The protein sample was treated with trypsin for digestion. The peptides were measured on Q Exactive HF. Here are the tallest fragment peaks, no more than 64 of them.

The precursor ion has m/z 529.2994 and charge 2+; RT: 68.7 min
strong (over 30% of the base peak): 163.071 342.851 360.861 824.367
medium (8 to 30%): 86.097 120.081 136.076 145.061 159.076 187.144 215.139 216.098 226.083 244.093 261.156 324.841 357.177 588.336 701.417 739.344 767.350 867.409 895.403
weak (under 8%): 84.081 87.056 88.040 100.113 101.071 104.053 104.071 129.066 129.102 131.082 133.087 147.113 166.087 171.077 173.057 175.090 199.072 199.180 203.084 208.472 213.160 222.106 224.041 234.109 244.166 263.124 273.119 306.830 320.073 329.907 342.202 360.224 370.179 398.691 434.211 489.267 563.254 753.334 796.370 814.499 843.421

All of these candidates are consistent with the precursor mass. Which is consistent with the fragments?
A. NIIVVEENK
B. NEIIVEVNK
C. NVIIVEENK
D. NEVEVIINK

The peptide is NEIIVEVNK (B). Matched b and y ion counts: 2 for A, 9 for B, 2 for C and 5 for D.

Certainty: almost certain, 99%
Matched peaks: 147.113: y1, 261.156: y2, 360.224: y3, 489.267: y4, 588.336: y5, 701.417: y6, 814.499: y7, 244.093: b2, 357.177: b3, 129.102: y1-H2O, 226.083: b2-H2O, 87.056: a1, 216.098: a2, 342.202: internal IVE, 84.081: imm K-NH3, 86.097: imm L/I